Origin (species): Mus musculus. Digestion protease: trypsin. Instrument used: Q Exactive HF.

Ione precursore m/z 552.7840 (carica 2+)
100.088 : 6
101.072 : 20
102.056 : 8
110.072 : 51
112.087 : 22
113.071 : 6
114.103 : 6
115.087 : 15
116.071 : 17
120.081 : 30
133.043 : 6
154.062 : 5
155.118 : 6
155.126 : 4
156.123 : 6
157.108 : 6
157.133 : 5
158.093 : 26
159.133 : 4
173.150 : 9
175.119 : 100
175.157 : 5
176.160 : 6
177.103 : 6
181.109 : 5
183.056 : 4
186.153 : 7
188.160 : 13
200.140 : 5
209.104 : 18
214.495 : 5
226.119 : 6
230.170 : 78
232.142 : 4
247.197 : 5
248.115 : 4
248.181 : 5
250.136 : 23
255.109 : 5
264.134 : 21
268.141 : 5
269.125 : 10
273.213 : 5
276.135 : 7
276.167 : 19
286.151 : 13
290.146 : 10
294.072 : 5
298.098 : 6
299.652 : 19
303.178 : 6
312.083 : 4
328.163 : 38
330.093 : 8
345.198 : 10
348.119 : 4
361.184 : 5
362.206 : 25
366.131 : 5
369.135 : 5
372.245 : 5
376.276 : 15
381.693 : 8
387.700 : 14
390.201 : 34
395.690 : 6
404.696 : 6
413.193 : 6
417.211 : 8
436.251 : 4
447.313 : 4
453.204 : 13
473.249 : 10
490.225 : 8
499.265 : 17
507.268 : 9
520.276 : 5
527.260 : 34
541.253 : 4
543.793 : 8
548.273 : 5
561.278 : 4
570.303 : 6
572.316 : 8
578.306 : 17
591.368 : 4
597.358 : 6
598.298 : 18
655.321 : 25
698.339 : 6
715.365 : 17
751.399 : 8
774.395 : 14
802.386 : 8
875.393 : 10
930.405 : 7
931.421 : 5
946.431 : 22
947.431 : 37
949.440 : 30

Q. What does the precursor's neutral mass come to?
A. By the relation M = (m/z − 1.00728) × 2, M is 1103.553 Da.

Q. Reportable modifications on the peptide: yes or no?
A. Yes: a TMT 6/10/11-plex tag on the N-terminus and carbamidomethylation on C1.

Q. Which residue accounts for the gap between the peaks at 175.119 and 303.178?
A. Delta = 128.059; match: glutamine (Q) (residue mass 128.059).

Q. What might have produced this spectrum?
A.
- [TMT6plex]-C[Carbamidomethyl]HAGFQR (99%)

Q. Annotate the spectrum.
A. 101.072 [imm. Q] | 110.072 [imm. H] | 112.087 [imm. R-NH3] | 120.081 [imm. F] | 133.043 [imm. C(cam)] | 157.108 [y1-H2O+] | 158.093 [y1-NH3+] | 175.119 [y1+] | 230.170 [cleaved tag] | 276.135 [int AGF] | 286.151 [y2-NH3+] | 303.178 [y2+] | 328.163 [b4++] | 362.206 [a1+] | 390.201 [b1+] | 413.193 [int HAGF] | 499.265 [a2+] | 507.268 [y4+] | 527.260 [b2+] | 561.278 [y5-NH3+] | 570.303 [a3+] | 578.306 [y5+] | 598.298 [b3+] | 655.321 [b4+] | 698.339 [y6-NH3+] | 715.365 [y6+] | 774.395 [a5+] | 802.386 [b5+]

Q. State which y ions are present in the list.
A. y1, y2, y4, y5 and y6.

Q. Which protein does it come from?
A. Fibrillin-2 (Fbn2, Q61555), residues 553 to 559.

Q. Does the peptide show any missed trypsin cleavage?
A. None present.

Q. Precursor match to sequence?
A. Against the calculated m/z of 552.7821, the error is +3.4 ppm.